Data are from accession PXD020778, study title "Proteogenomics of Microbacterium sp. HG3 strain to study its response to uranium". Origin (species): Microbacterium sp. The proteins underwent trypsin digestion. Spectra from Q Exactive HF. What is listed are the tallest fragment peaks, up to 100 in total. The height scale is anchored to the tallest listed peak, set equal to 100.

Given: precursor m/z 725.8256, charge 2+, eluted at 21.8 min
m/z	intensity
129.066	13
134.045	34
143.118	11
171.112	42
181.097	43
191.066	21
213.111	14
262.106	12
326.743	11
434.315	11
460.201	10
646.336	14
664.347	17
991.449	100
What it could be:
- GLAPHSTPDDPTAGD - 0.90
Modifications: none
Molecular formula: C60H91N17O25
Intensity explained: 78%
Cleavages seen: 6 of 14
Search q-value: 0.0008
Protein match: Cytochrome bc1 complex Rieske iron-sulfur subunit (MLI01_10540, A0A4Y4B5W8)
Position in protein: 178-192
Peptide ends: one end was not made by the enzyme
Residues whose order the peaks leave open: G1-L2, A3-T7, P8-D10, P11-T12
Labelled peaks: {"129.066": "AG internal", "134.045": "y1", "143.118": "a2", "171.112": "b2", "191.066": "y2", "262.106": "y3", "460.201": "y5", "646.336": "b7-H2O", "664.347": "b7", "991.449": "b10"}